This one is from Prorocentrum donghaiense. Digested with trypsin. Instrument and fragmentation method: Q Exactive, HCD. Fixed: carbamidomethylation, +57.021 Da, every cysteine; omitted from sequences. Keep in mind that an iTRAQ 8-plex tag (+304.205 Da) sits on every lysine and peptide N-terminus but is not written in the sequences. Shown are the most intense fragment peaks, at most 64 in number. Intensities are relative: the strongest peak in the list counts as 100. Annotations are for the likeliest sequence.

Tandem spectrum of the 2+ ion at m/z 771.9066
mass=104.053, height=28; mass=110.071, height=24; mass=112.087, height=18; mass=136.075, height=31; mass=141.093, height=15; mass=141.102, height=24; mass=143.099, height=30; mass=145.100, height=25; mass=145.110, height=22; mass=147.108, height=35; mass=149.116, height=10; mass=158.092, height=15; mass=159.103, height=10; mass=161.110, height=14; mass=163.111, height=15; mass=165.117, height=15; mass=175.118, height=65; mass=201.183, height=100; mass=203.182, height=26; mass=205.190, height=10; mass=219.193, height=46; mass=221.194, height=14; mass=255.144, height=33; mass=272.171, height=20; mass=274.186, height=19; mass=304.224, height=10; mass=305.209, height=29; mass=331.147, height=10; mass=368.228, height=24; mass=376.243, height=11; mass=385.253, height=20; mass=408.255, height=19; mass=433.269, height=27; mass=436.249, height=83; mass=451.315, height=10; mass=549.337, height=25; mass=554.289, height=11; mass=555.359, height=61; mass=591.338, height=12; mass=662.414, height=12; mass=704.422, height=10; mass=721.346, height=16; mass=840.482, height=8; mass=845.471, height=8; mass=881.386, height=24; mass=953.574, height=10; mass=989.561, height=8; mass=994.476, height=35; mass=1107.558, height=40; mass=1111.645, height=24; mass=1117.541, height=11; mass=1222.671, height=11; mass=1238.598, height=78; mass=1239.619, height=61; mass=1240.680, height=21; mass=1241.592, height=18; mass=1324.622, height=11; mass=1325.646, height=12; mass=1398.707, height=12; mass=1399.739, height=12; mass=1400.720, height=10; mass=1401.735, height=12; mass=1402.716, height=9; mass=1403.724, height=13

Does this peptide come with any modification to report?
None.

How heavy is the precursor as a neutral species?
1541.799 Da, found by subtracting 1.00728 from the m/z and multiplying the difference by 2.

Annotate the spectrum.
imm. M 104.053; imm. R-NH3 112.087; imm. Y 136.075; y1-NH3 158.092; y1 175.118; y2-NH3 255.144; y2 272.171; a1 408.255; b1 436.249; b2 549.337; y10²⁺ 554.289; b3 662.414; y8 881.386; y9 994.476; y10 1107.558

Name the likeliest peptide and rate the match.
1. MILCGASAYPR (near certain)

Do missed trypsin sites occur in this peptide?
Missed cleavages: none.

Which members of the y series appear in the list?
y1, y2, y8, y9 and y10.